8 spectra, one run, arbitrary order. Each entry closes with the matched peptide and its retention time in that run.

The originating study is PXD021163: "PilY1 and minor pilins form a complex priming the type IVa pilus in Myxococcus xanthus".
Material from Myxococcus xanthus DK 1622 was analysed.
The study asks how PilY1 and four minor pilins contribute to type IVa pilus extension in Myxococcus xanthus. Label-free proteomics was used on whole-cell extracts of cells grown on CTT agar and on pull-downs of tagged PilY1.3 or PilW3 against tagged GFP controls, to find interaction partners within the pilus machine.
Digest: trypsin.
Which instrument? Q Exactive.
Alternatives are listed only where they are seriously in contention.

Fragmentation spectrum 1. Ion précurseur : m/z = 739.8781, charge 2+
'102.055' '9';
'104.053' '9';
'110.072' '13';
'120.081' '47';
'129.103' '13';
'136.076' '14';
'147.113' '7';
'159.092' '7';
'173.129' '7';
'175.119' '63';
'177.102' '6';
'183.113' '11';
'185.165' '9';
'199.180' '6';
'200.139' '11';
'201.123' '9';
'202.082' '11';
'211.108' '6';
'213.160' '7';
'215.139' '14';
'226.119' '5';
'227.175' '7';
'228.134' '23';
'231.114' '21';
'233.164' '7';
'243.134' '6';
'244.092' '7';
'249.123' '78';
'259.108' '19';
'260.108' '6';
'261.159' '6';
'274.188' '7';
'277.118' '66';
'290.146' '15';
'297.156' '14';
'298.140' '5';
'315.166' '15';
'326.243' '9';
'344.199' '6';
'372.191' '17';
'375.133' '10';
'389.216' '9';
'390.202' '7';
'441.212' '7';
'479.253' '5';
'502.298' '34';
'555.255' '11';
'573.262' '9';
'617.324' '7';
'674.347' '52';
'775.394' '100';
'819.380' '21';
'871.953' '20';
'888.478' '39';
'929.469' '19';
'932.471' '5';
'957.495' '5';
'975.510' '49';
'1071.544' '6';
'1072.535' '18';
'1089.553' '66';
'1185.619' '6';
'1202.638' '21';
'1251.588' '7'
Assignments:
mz,ion
775.394,y7
249.123,a2
1089.553,y10
277.118,b2
175.119,y1
674.347,y6
975.510,y9
120.081,imm F
888.478,y8
502.298,y4
228.134,LN internal
1202.638,y11
259.108,b2-18
1072.535,b10-18
372.191,b3-18
315.166,LNS internal
290.146,y2
215.139,LT internal
297.156,LNS-18 internal
183.113,SL-18 internal
200.139,LN-28 internal
202.082,NS internal
185.165,LV-28 internal
102.055,a1
573.262,b5-18
201.123,SL internal
389.216,y3
390.202,b3
213.160,LV internal
173.129,SL-28 internal
617.324,y5
233.164,FL-28 internal
1071.544,y10-18
1185.619,y11-17
261.159,FL internal
957.495,y9-18
479.253,y9-18^2
ID: EFLNSLTGDLVDR (99%)
Elution time: 78.5 minutes

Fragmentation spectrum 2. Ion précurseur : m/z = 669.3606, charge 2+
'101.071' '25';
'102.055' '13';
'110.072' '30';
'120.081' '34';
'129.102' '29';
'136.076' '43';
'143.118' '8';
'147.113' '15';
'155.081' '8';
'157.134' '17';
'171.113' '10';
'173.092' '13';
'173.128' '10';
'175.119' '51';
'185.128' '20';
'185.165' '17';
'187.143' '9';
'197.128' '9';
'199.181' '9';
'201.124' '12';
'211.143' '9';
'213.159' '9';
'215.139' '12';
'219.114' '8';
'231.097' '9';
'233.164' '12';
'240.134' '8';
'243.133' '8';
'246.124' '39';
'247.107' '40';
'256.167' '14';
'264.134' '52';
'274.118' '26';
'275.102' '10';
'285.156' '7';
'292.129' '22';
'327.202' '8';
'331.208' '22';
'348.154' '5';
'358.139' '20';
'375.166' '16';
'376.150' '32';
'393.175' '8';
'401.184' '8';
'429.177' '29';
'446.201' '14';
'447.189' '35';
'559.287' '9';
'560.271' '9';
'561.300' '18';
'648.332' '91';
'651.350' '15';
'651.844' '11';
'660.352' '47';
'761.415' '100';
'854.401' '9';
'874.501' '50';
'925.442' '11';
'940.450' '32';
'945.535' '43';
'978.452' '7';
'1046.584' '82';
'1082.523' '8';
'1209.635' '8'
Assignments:
mz,ion
761.415,y7
648.332,y6
1046.584,y10
264.134,a2
175.119,y1
874.501,y8
660.352,prec-18^2
945.535,y9
136.076,imm Y
447.189,b4-17
376.150,b3-17
274.118,b2-18
101.071,a1
292.129,b2
331.208,y3
561.300,y5
375.166,b3-18
446.201,b4-18
173.092,TA internal
102.055,imm E
201.124,LS internal
275.102,b2-17
173.128,LS-28 internal
559.287,b5-18
231.097,TE internal
560.271,b5-17
155.081,TA-18 internal
393.175,b3
ID: QYTALLSTEGVR (90%)
Probable co-eluting peptide: ALAAAPTAGYFER [z=2] - b2 185.128, b3 256.167, b4 327.202, y8 940.450, y10 1082.523
Elution time: 50.8 minutes

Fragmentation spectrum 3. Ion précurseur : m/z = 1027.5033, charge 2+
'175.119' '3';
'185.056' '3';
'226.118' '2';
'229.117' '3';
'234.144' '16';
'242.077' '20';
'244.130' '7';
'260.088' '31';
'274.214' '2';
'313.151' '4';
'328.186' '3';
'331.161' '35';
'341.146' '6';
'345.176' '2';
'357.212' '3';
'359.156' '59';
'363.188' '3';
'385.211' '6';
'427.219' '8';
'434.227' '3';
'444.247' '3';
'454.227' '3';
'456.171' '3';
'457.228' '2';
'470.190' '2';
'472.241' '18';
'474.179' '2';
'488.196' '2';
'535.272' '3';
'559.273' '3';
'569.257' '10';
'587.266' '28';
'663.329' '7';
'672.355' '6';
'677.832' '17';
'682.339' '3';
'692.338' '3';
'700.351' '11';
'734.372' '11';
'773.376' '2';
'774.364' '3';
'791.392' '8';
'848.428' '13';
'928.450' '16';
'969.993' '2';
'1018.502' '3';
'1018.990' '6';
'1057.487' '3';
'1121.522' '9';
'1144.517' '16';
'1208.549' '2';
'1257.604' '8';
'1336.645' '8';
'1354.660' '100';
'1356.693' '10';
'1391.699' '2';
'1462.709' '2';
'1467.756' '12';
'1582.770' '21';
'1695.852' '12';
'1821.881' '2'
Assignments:
mz,ion
1354.660,y12
359.156,b4
331.161,a4
260.088,b3
587.266,b6
1582.770,y14
242.077,b3-18
472.241,b5
677.832,y12^2
1144.517,y10
928.450,y8
234.144,y2
848.428,y15^2
1467.756,y13
1695.852,y15
734.372,y13^2
700.351,b7
569.257,b6-18
1257.604,y11
791.392,y7
1336.645,y12-18
427.219,PLSE internal
244.130,SGV internal
663.329,y6
341.146,b4-18
672.355,a7
385.211,GVID internal
1018.990,prec-17^2
1018.502,prec-18^2
185.056,b2-18
1057.487,y9
535.272,y5
692.338,PLSEHQ internal
328.186,VID internal
363.188,y3
434.227,y4
559.273,a6
682.339,b7-18
444.247,a5
774.364,y7-17
454.227,b5-18
229.117,ID internal
357.212,SGVI internal
969.993,y18^2
773.376,y7-18
345.176,y3-18
226.118,SGV-18 internal
ID: DSGVIDLPLSEHQQTAESK (99%)
Elution time: 53.0 minutes

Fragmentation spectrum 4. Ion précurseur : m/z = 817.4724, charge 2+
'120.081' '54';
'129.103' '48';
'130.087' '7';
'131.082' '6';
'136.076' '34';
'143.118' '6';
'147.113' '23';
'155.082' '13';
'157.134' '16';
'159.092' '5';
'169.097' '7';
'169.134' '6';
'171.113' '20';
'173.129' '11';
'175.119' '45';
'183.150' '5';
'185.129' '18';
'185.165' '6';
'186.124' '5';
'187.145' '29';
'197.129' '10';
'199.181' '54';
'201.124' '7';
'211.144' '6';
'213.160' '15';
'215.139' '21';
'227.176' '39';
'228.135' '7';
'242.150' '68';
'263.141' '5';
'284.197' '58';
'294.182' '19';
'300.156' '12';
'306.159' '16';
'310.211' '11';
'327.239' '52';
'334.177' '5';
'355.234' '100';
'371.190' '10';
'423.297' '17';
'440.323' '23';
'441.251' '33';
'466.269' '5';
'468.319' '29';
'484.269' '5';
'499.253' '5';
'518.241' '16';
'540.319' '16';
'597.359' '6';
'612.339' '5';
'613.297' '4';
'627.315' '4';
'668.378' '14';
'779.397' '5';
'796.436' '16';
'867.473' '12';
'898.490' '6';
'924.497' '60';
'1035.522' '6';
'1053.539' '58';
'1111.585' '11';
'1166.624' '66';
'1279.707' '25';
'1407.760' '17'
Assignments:
mz,ion
355.234,b4
242.150,LGA internal
1166.624,y11
924.497,y9
1053.539,y10
284.197,b3
120.081,imm F
199.181,a2
327.239,a4
129.103,y1-18
227.176,b2
441.251,y3
468.319,b5
1279.707,y12
147.113,y1
440.323,a5
171.113,LG internal
294.182,y2
185.129,AI internal
1407.760,y14
540.319,y4
796.436,y7
157.134,AI-28 internal
668.378,y6
300.156,IEG internal
867.473,y8
371.190,IEGA internal
130.087,y1-17
228.135,GAV internal
1035.522,y10-18
143.118,LG-28 internal
ID: LLGAIIEGAQGAVFFK (99%)
Elution time: 97.6 minutes

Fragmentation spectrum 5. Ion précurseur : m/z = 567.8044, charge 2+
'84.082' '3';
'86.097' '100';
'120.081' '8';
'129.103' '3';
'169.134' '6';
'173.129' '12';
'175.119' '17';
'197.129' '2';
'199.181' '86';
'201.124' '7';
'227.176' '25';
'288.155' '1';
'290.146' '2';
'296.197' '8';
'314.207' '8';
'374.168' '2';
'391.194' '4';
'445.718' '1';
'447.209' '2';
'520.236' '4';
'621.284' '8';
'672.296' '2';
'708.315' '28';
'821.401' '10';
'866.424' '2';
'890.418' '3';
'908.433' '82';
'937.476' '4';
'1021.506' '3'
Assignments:
mz,ion
86.097,imm L/I
199.181,a2
908.433,y8
708.315,y6
227.176,b2
175.119,y1
173.129,IS-28 internal
821.401,y7
314.207,b3
296.197,b3-18
621.284,y5
201.124,IS internal
520.236,y4
391.194,y3
1021.506,y9
890.418,y8-18
374.168,y3-17
290.146,y2
288.155,SLS internal
445.718,y8-18^2
ID: LISLSTETDR (99%)
Elution time: 38.7 minutes

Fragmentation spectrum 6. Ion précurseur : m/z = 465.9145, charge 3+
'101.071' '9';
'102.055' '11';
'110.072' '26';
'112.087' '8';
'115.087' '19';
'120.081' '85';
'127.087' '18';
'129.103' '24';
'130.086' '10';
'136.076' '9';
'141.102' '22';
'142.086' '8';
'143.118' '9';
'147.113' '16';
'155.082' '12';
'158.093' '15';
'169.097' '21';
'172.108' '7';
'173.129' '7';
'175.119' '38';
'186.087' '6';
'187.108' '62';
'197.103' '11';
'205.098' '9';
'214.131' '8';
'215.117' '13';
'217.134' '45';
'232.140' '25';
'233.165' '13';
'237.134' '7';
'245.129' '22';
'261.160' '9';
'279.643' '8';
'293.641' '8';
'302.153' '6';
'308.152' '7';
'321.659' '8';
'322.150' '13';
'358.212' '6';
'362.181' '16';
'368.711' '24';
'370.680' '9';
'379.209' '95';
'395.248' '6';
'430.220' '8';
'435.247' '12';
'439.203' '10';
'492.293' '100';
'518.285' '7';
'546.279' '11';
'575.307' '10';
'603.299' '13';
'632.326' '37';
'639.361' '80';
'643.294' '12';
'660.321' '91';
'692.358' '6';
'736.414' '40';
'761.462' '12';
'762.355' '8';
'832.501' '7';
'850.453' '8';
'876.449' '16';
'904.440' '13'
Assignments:
mz,ion
492.293,y4
379.209,y3
660.321,b7
120.081,imm F
639.361,y5
217.134,PF-28 internal
736.414,y6
175.119,y1
632.326,a7
232.140,y2
368.711,y6^2
245.129,PF internal
127.087,GP-28 internal
876.449,a9
362.181,y3-17
158.093,y1-17
904.440,b9
233.165,FL-28 internal
322.150,b7-17^2
603.299,b6
643.294,b7-17
155.082,GP internal
197.103,b2-17
546.279,b5
575.307,a6
370.680,b8-17^2
205.098,FG internal
261.160,FL internal
101.071,imm Q
214.131,b2
850.453,y8
112.087,imm R-17
293.641,b6-17^2
321.659,b7-18^2
518.285,a5
186.087,GQ internal
358.212,PFL internal
302.153,b6^2
ID: GRFGQGGPFLFGR (99%)
Elution time: 59.4 minutes

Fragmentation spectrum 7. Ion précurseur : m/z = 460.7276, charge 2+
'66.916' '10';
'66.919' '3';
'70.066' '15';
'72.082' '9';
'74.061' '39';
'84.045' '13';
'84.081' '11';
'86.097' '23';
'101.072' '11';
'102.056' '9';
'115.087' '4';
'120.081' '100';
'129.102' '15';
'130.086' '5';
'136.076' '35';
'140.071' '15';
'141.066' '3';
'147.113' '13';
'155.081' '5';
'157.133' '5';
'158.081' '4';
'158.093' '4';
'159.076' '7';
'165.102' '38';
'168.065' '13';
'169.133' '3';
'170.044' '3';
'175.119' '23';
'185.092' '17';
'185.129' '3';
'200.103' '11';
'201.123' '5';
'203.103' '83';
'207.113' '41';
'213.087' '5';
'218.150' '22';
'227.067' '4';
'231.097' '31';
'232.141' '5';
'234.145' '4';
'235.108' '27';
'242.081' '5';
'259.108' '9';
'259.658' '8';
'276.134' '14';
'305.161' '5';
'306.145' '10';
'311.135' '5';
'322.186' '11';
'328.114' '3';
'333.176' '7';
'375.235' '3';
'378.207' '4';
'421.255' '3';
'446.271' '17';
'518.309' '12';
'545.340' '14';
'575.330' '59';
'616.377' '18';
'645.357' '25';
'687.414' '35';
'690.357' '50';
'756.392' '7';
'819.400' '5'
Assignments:
mz,ion
120.081,imm F
203.103,a2
575.330,y5
690.357,y6
74.061,a1
231.097,b2
175.119,y1
70.066,imm P
84.045,imm E-18
518.309,y4
322.186,y2
72.082,imm V
102.056,imm E
259.658,y4^2
305.161,y2-17
819.400,y7
213.087,b2-18
155.081,GP internal
158.093,y1-17
328.114,b3-18
421.255,y3
ID: TEDGPVFR (99%)
Elution time: 24.3 minutes

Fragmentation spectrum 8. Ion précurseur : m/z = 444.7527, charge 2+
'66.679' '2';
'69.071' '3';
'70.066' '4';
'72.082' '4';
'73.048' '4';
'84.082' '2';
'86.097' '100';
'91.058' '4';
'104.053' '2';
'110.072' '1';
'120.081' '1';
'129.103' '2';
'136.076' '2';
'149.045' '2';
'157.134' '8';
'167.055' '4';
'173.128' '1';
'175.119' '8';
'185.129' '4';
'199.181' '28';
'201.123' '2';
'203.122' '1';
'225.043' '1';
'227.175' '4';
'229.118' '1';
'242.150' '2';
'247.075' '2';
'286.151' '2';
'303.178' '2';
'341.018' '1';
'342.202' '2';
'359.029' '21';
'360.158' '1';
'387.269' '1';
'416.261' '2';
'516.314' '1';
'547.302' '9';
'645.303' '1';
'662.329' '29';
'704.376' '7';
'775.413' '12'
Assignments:
mz,ion
86.097,imm L/I
775.413,y7
175.119,y1
157.134,a2
704.376,y6
185.129,b2
72.082,imm V
104.053,imm M
201.123,EV-28 internal
242.150,b3
516.314,y4
229.118,EV internal
360.158,MEV internal
387.269,y3
ID: IAGMEVLR (90%)
Probable co-eluting peptide: IIDMLQR [z=2] - b2 227.175, y2 303.178, b3 342.202, y3 416.261, y4 547.302, y5 662.329
Elution time: 44.2 minutes